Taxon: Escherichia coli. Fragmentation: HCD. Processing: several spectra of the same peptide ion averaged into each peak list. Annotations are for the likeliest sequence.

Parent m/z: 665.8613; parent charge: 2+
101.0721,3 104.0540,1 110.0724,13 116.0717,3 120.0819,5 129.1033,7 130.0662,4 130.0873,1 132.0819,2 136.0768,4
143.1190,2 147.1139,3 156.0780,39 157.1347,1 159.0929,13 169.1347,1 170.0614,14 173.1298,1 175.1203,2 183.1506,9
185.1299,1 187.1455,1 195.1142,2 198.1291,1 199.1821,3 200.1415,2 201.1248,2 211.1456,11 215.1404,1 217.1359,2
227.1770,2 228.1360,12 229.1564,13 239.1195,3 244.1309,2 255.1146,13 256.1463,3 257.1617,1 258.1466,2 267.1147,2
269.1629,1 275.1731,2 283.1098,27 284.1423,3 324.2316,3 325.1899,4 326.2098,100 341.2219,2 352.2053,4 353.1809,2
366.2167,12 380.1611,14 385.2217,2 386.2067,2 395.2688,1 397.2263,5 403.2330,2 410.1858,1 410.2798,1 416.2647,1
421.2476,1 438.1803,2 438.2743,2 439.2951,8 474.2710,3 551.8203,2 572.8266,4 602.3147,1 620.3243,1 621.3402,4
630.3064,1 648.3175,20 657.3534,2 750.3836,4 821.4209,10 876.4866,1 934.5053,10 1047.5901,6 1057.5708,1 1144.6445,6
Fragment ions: 147.1139 y1; 275.1731 y2; 403.2330 y3; 474.2710 y4; 621.3402 y5; 750.3836 y6; 821.4209 y7; 934.5053 y8; 1047.5901 y9; 1144.6445 y10; 572.8266 y10++; 284.1423 b2; 397.2263 b3; 129.1033 y1-H2O; 130.0873 y1-NH3; 257.1617 y2-H2O; 258.1466 y2-NH3; 385.2217 y3-H2O; 386.2067 y3-NH3; 256.1463 a2; 657.3534 p-NH3++; 101.0721 immonium Q; 120.0819 immonium F; 159.0929 immonium W
Likeliest peptide: WPLLAEFAQQK
Conf.: high, 99%
Modifications: none; Intensity explained: 21%; Organism: Escherichia coli; Residues the ladder does not order: none